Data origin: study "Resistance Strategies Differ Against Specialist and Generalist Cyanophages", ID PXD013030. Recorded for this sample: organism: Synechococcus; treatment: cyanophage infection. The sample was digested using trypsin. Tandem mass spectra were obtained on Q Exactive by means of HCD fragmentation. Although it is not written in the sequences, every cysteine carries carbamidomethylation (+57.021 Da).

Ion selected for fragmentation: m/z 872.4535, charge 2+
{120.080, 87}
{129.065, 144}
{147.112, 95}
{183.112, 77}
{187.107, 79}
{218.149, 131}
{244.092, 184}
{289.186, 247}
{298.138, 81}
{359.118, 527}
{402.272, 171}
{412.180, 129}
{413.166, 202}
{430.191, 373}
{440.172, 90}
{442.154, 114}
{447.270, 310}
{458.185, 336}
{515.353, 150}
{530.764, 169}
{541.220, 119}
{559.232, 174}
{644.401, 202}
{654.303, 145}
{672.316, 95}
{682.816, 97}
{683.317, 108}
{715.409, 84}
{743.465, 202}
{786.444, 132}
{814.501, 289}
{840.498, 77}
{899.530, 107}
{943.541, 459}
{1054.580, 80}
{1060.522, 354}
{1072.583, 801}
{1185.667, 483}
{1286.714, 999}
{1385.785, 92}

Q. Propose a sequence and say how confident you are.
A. GADDVTLEEAVELLAAK
Confidence: 99%
Lower-ranked matches: nothing close

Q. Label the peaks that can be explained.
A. 147.112 [y1], 218.149 [y2], 289.186 [y3], 402.272 [y4], 515.353 [y5], 644.401 [y6], 743.465 [y7], 814.501 [y8], 943.541 [y9], 1072.583 [y10], 1185.667 [y11], 1286.714 [y12], 1385.785 [y13], 129.065 [b2], 244.092 [b3], 359.118 [b4], 458.185 [b5], 559.232 [b6], 672.316 [b7], 1054.580 [y10-H2O], 440.172 [b5-H2O], 541.220 [b6-H2O], 654.303 [b7-H2O], 430.191 [a5]

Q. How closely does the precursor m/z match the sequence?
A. Taking 872.4542 as the calculated m/z, the error equals -0.8 ppm.

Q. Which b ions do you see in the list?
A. b2, b3, b4, b5, b6 and b7.

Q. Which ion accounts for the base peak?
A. For m/z 1286.714, the assignment is y12: the last 12 residues (TLEEAVELLAAK), charge 1+.

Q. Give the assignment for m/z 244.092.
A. That peak, m/z 244.092, is b3: the first 3 residues (GAD), charge 1+.